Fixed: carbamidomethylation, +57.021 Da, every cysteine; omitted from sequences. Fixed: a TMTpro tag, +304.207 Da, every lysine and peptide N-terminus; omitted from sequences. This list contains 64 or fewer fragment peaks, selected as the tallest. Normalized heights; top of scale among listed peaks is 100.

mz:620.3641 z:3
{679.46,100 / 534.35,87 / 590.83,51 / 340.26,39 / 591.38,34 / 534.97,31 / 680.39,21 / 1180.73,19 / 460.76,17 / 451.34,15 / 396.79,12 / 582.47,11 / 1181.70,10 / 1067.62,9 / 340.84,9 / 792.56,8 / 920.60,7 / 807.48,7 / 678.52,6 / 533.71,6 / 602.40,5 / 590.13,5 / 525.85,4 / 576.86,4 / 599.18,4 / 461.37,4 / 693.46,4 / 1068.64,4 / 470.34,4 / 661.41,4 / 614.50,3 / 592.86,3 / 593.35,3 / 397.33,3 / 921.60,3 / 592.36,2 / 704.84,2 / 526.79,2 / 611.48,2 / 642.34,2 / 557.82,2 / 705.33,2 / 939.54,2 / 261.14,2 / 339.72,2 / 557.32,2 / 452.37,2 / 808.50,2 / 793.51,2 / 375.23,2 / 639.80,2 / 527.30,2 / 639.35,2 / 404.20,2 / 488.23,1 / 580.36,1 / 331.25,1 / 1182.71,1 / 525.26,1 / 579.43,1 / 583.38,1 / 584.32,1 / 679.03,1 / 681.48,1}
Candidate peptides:
- QFINLM(ox)LPMK [confident]
Mods: oxidation on M6 | Monoisotopic mass: 1858.0706 Da | Precursor mass error: -0.1 ppm | Bond coverage: 7 of 9 | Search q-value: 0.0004 | From protein: DNA-dependent protein kinase catalytic subunit (PRKDC, P78527)
Peak identities:
451.34	y1
582.47	y2
679.46	y3
340.26	y3(2+)
792.56	y4
396.79	y4(2+)
939.54	y5
470.34	y5(2+)
693.46	b3
807.48	b4
920.60	b5
460.76	b5(2+)
1067.62	b6
534.35	b6(2+)
1180.73	b7
590.83	b7(2+)
661.41	y3-18
452.37	y1 iso1
583.38	y2 iso1
680.39	y3 iso1
793.51	y4 iso1
808.50	b4 iso1
921.60	b5 iso1
1068.64	b6 iso1
1181.70	b7 iso1

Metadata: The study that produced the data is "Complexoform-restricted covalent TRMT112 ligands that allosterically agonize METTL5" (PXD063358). Derived from Homo sapiens. Cleavage enzyme: trypsin. Fragmentation was carried out by CID. Fragment masses are of low resolution, good to about 0.5 m/z.